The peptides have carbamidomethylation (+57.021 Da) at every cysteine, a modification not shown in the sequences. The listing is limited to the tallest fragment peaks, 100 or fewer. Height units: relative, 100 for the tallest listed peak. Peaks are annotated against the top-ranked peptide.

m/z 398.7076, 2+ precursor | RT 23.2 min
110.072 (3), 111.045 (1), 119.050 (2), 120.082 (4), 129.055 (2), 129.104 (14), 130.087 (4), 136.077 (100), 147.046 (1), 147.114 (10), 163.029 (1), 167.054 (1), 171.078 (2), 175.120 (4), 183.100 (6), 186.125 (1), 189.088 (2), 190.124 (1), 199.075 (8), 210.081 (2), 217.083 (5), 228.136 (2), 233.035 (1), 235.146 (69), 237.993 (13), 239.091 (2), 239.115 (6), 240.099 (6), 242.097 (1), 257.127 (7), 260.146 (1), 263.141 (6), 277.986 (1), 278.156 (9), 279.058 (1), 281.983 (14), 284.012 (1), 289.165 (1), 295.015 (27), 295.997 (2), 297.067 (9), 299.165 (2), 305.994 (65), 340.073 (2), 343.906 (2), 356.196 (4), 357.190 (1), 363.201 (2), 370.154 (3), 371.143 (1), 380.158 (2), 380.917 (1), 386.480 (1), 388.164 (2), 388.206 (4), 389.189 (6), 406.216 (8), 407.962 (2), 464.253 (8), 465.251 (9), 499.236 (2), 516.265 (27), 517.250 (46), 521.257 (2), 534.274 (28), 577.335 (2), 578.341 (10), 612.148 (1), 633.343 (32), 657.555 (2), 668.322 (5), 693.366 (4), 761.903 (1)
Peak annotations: y(1) (147.114), y(2) (278.156), y(3) (406.216), y(4) (534.274), y(5) (633.343), b(2) (263.141), y(1)-18 (129.104), y(1)-17 (130.087), y(2)-18 (260.146), y(3)-18 (388.206), y(3)-17 (389.189), y(4)-18 (516.265), y(4)-17 (517.250), a(2) (235.146), internal-VQ (228.136), internal-QQ (257.127), internal-VQQ (356.196), imm. Y (136.077)
Peptide: YVQQMK
Confidence: very high, 99%
Monoisotopic mass: 795.3949 Da | Explained intensity: 59% | Bonds covered: 5 of 5 | From protein: Zinc finger CCCH-type antiviral protein 1 (ZC3HAV1, Q7Z2W4) | Position in protein: 690-695 | Neutral mass: 795.401 Da | Order not shown by the fragments: none

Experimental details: Sample origin: Homo sapiens. The data were collected using HCD fragmentation.